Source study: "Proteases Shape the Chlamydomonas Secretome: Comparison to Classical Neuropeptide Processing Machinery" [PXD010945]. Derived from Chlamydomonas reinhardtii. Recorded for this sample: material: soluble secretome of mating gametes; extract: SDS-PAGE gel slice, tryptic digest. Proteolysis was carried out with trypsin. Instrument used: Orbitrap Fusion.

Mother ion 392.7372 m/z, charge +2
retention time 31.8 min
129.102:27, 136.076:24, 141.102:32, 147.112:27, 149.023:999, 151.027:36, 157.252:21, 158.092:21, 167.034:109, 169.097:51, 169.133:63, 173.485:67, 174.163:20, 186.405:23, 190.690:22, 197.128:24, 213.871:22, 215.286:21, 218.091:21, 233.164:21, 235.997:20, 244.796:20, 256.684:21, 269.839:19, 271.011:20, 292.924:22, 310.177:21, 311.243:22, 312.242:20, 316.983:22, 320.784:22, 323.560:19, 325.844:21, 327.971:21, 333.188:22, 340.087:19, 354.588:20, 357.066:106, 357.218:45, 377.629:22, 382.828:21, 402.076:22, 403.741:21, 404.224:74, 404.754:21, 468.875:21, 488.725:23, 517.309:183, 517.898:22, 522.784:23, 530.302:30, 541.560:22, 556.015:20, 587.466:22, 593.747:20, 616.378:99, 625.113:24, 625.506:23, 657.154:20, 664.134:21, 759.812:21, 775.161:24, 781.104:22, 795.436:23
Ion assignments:
| m/z | ion |
|---|---|
| 141.102 | a2 |
| 158.092 | y1-NH3 |
| 169.097 | b2 |
| 333.188 | y3 |
| 357.218 | y7++ |
| 404.224 | y4 |
| 517.309 | y5 |
| 616.378 | y6 |
Assignment: APVLASAR [80%]; else APVIASAR [20%]
I/L variants: identical fragment masses.
Precursor neutral mass: 783.460 Da